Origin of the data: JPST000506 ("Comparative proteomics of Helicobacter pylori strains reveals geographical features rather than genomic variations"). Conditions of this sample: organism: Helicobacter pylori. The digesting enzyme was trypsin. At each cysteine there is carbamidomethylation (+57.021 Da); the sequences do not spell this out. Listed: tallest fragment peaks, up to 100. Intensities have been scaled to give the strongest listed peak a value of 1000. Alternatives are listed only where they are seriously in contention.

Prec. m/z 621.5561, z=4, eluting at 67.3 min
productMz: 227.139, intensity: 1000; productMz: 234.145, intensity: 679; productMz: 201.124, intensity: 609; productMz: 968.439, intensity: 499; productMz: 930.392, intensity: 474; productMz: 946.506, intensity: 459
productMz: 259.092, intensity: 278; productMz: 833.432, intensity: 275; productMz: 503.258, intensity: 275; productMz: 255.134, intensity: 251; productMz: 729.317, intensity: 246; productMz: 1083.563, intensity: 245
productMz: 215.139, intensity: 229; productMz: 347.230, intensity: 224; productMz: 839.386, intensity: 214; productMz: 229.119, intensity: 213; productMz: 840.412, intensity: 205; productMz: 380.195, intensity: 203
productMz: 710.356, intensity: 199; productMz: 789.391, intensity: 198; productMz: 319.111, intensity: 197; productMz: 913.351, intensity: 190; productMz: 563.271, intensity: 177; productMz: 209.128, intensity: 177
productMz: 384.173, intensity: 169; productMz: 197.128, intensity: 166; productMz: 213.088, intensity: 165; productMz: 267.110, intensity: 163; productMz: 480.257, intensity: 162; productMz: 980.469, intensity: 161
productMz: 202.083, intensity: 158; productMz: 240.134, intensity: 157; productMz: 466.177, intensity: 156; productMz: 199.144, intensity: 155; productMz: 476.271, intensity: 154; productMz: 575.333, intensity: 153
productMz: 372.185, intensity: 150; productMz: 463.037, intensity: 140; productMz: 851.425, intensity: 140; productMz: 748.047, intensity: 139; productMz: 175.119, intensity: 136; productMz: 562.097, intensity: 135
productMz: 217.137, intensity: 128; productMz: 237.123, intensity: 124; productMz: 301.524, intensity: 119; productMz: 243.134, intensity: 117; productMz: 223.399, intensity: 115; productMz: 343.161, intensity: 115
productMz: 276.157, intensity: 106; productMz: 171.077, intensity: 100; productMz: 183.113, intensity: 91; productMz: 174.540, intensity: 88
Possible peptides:
  KQDNQDSNVELEHLEEVELSK (prob. 99%)
PTMs: none
Molecular formula: C103H167N29O42
Calculated mass: 2482.1823 Da
Precursor mass error: +5.2 ppm
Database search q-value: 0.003
Source protein: ATP-dependent Clp protease ATP-binding subunit ClpX (clpX, O25926)
Species: Helicobacter pylori
Residues whose order the peaks leave open: K1-D3, N4-D6, S7-N8, V9-E12, S20-K21
Ions assigned:
y2 234.145
b8 930.392
y8 946.506
y7 833.432
b6 729.317
y9 1083.563
y3 347.230
internal LEH 380.195
b8-NH3 913.351
b2-NH3 240.134
y4 476.271
y5 575.333
b3 372.185
internal NVE 343.161